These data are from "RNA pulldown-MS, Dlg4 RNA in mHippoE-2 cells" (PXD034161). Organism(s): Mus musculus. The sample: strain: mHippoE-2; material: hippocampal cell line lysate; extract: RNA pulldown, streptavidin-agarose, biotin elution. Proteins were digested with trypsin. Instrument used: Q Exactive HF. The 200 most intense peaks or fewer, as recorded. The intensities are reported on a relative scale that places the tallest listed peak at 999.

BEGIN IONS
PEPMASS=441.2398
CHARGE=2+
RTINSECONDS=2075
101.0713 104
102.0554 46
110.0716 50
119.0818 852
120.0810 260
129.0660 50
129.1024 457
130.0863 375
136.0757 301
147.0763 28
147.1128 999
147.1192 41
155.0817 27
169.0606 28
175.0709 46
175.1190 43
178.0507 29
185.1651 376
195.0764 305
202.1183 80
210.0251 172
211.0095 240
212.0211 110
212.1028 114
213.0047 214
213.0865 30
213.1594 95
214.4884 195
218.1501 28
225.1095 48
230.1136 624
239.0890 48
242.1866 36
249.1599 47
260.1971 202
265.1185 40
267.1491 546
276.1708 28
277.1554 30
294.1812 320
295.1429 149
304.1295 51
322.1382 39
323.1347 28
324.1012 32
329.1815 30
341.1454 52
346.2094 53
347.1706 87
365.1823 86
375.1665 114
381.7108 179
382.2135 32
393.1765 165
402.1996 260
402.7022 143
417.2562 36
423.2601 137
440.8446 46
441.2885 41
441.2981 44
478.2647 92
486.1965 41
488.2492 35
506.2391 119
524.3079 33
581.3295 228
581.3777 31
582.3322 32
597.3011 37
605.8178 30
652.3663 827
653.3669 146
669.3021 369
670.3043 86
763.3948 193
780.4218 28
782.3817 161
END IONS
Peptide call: TQAGTYIK [0.99]
Elemental formula: C39H64N10O13
Calculated monoisotopic mass: 880.4654 Da
Matched intensity: 46%
Taxon: Mus musculus
Neutral mass: 880.465 Da
Order not fixed by the main ion series: none
Fragment matches:
y1	147.1128
y6	652.3663
b2	230.1136
y1-H2O	129.1024
y1-NH3	130.0863
immonium Y	136.0757
y5	581.3295
y2	260.1971
y7-NH3	763.3948
y7-H2O^2	381.7108
internal AGTY	393.1765
y6 iso1	653.3669
y3	423.2601
b2-H2O	212.1028
immonium Q	101.0713
a2	202.1183
b4-NH3	341.1454
internal GTY-H2O	304.1295
internal GTY	322.1382
y2-H2O	242.1866
y4	524.3079
y7-H2O^2 iso1	382.2135
y5 iso1	582.3322
b2-NH3	213.0865
y7	780.4218